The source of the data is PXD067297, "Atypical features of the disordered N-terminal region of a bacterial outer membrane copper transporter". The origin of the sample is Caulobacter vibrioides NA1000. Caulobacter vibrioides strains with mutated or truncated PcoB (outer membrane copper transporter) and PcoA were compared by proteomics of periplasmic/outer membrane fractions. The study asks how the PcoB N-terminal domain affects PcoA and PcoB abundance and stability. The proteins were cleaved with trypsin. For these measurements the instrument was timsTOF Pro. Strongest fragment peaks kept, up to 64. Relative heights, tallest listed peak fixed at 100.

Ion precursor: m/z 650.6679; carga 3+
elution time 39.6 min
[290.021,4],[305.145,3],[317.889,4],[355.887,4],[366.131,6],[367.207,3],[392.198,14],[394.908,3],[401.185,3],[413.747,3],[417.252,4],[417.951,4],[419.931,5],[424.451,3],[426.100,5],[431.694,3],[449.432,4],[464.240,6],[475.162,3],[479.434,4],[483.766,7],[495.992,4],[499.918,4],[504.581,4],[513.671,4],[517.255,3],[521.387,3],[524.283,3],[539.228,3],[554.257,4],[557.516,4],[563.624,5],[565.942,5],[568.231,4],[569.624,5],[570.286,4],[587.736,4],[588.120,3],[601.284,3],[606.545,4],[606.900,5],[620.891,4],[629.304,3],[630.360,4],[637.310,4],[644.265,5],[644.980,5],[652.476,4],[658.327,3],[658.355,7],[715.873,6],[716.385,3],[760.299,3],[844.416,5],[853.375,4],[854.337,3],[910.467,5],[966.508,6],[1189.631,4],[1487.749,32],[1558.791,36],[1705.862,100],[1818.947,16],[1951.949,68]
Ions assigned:
mz,ion
392.198,b3
413.747,y8-H2O^2
601.284,b11-H2O^2
630.360,y6
644.980,p-NH3^3
658.355,y12^2
715.873,y13^2
844.416,y16-H2O^2
1487.749,y14
1558.791,y15
1705.862,y16
1818.947,y17
Peptide call: MLFAGDKPMDLTNNAALK, highly likely, 90%
Molecular formula: C85H140N22O26S2 | Calculated mass: 1948.9751 Da | Mass error: +3.5 ppm | Explained intensity: 46% | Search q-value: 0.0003 | Source protein: Tellurium resistance protein terC (CCNA_03796, A0A0H3CD83) | Position in protein: 159-176 | Species: Caulobacter vibrioides | Order not fixed by the main ion series: K7-T12, N13-K18